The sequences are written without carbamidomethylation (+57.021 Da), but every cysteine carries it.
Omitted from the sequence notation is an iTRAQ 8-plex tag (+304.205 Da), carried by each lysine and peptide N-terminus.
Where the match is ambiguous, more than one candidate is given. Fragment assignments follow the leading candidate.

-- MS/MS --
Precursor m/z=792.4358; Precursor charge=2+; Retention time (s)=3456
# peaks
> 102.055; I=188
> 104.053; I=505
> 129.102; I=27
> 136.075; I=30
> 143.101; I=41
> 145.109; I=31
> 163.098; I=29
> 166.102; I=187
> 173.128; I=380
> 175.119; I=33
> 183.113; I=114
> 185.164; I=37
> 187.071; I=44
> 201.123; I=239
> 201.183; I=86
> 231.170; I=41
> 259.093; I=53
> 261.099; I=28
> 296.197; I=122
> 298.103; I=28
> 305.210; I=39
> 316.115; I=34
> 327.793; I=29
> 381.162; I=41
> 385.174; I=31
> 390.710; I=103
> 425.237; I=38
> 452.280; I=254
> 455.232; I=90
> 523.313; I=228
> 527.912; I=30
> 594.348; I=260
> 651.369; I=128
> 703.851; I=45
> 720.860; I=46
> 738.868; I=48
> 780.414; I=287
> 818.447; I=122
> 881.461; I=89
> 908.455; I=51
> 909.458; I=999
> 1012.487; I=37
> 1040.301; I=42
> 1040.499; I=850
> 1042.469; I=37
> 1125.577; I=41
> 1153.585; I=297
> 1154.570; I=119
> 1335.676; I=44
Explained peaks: 102.055 = E immonium; 104.053 = M immonium; 173.128 = int(VT-CO); 183.113 = int(VT-H2O); 187.071 = int(GE); 201.123 = int(VT); 231.170 = y2; 259.093 = int(EE); 298.103 = int(GEE-H2O); 305.210 = intact tag; 316.115 = int(GEE); 452.280 = b1; 523.313 = b2; 594.348 = b3; 651.369 = b4; 780.414 = b5; 881.461 = a6; 909.458 = b6; 1040.499 = b7; 1153.585 = b8; 1335.676 = b10-H2O
Peptide call: FAAGEEMLVTVL
Certainty: 0.99
Molecular formula: C65[13C]7H118N15[15N]O21S; Calculated monoisotopic mass: 1582.8583 Da; Share of listed intensity explained: 76%; Bond coverage: 9 of 11; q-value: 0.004; Source protein: Eukaryotic translation initiation factor 5A (B5LX05); Species: Ctenopharyngodon idella; Peptide ends: one end was not made by the enzyme

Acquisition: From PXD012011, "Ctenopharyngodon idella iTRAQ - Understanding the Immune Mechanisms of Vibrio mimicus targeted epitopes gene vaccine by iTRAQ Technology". Taxon: Ctenopharyngodon idella. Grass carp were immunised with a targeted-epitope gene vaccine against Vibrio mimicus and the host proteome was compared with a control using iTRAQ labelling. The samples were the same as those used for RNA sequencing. Protease used: trypsin. Analysis was carried out on Q Exactive.